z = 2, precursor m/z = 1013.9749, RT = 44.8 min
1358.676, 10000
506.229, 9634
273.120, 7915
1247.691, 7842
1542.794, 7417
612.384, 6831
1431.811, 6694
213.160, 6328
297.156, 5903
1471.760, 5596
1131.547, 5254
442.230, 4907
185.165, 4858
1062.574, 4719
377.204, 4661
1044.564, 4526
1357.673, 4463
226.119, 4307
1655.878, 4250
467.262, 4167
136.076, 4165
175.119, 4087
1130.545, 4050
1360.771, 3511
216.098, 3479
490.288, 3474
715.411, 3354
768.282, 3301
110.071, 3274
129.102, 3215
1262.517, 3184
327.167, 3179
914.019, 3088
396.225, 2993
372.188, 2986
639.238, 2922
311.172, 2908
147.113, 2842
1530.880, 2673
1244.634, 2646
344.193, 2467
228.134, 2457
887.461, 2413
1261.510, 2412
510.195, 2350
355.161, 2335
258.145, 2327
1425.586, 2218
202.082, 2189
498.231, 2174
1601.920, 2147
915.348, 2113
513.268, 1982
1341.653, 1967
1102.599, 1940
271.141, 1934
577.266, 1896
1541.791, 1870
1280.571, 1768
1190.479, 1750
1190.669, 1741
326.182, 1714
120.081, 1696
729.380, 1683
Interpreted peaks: 147.113 -> y1 +K, 377.204 -> y3 +TE, 490.288 -> y4 +I, 510.195 -> b4, 639.238 -> b5 +E, 768.282 -> b6 +E, 915.348 -> b7 +F, 1190.479 -> b9 +FQ, 1261.510 -> b10 +A, 129.102 -> y1-H2O, 258.145 -> y2-H2O, 110.071 -> immonium H, 120.081 -> immonium F, 136.076 -> immonium Y, 1262.517 -> b10 isotope
Peptide: DEQHEEFFQAYIITEK
P(correct): 99%
Monoisotopic mass: 2025.9320 Da | Precursor mass error: +1.6 ppm | Matched intensity: 19% | Bonds covered: 9 of 15 | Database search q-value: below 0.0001 | Order not fixed by the main ion series: D1-H4, F8-Q9, Y11-I12, T14-E15
Probably mixed in: TNGVIAININEGDEVVNVR (2+), giving 175.119 -> y1, 216.098 -> b2, 273.120 -> b3, 372.188 -> b4, 715.411 -> y6, 887.461 -> y8, 1130.545 -> y10, 1357.673 -> y12, 1541.791 -> y14

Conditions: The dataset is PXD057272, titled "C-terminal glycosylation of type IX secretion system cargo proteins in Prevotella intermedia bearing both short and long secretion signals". The sample under study is from Prevotella intermedia ATCC 25611 = DSM 20706. Conditions of this sample: strain: ATCC 25611; medium: brain-heart infusion and tryptic soy broth with hemin, vitamin K and cysteine; time: 24 h growth. Peptides were generated by digestion with trypsin. Acquisition was done on Orbitrap Fusion Lumos.